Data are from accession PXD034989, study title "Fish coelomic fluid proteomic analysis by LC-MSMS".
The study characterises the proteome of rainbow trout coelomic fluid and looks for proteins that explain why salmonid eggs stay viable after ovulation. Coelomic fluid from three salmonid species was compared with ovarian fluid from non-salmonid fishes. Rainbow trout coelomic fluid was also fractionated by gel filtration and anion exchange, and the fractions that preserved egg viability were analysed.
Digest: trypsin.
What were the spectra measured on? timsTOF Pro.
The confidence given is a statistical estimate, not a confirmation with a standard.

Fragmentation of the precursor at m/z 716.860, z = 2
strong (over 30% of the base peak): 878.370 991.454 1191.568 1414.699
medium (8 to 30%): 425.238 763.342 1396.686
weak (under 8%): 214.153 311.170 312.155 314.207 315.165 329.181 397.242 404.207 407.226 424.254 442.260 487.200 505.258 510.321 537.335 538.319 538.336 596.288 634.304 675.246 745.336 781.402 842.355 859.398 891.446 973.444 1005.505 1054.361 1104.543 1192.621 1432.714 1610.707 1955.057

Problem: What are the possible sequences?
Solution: QISLIDEETAEGK - 99%

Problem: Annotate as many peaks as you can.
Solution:
- 214.15: a2
- 311.17: b3-H2O
- 312.16: b3-NH3
- 314.21: int. ISL
- 315.17: y3-H2O
- 329.18: b3
- 404.21: y4
- 424.25: b4-H2O
- 425.24: b4-NH3
- 442.26: b4
- 487.20: int. IDEE
- 505.26: y5
- 537.34: b5-H2O
- 538.32: b5-NH3
- 596.29: y11++
- 634.30: y6
- 745.34: y7-H2O
- 763.34: y7
- 781.40: b7-H2O
- 878.37: y8
- 973.44: y9-H2O
- 991.45: y9
- 1104.54: y10
- 1191.57: y11
- 1432.71: parent

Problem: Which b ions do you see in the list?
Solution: b3 and b4.

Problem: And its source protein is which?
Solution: Vitellogenin-like (LOC113039913, A0A6P6J7D4, Carassius auratus), residues 1039 to 1051 (other genes whose proteins hold it: 6).

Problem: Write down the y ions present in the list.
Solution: y4, y5, y6, y7, y8, y9, y10 and y11.